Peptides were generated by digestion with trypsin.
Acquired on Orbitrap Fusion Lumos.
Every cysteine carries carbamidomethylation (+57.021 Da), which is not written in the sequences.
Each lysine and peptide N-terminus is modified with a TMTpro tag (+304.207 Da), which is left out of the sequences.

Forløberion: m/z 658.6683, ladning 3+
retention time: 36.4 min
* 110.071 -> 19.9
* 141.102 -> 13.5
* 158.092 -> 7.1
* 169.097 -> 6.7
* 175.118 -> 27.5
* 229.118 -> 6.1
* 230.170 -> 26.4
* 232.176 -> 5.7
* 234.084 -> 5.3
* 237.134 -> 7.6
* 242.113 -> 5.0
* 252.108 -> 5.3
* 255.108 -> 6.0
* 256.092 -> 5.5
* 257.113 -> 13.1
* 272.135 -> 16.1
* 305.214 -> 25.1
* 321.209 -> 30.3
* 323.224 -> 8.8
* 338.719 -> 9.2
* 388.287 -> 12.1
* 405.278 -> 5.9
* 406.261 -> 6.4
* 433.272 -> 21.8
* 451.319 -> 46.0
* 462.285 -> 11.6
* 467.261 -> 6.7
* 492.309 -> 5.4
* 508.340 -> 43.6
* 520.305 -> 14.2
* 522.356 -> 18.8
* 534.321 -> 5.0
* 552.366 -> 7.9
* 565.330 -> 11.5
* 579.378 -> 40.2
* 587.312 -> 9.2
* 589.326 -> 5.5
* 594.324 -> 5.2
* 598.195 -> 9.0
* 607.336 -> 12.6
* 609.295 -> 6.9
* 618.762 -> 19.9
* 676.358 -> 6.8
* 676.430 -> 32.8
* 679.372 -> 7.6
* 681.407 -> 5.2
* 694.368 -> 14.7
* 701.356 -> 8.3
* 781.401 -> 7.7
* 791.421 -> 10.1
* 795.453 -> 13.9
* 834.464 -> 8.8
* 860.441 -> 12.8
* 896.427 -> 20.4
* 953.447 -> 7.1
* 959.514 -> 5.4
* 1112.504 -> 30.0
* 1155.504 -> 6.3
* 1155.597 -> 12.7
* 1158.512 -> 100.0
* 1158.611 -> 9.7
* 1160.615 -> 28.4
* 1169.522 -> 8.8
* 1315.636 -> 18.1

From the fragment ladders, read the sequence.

Since the precursor at m/z 658.6683 has charge 3+, its neutral mass is 1972.983 Da.

From the C-terminus, the y series, with water plus one proton (19.018) as its origin:
y1 451.319: +432.301 = K(+304.21)
y2 508.340: +57.021 = G
y3 579.378: +71.038 = A
y4 676.430: +97.052 = P
Between the last y ion and the whole peptide (MH+): 1297.56 = an unassigned stretch

Here is the b series, read from the N-terminus and starting from a proton (1.007):
b1 433.272: +432.265 = Q with the terminal +304.21
b2 520.305: +87.033 = S
b3 607.336: +87.031 = S
b4 694.368: +87.032 = S
b5 781.401: +87.033 = S
b6 896.427: +115.026 = D
b7 953.447: +57.020 = G
b9 1169.522: +216.075 = a gap that could be D + T, or E + S

The complement of y 676.430 lies 129.05 from b 1169.522: E

Partial sequence: QSSSSDG[gap 216.075]EPAGK.

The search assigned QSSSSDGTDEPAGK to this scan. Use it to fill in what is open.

TD weighs 216.075, for the gap of 216.075.
Whole peptide: calculated 1972.983 Da, measured 1972.983.

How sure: 99%
Peak identities: {"y1": 451.32, "y2": 508.34, "y3": 579.38, "y4": 676.43, "y4^2+": 338.72, "b1": 433.27, "b2": 520.31, "b3": 607.34, "b4": 694.37, "b5": 781.40, "b6": 896.43, "b7": 953.45, "b9": 1169.52, "b3-H2O": 589.33, "b4-H2O": 676.36, "a1": 405.28, "a2": 492.31, "cleaved tag": 305.21}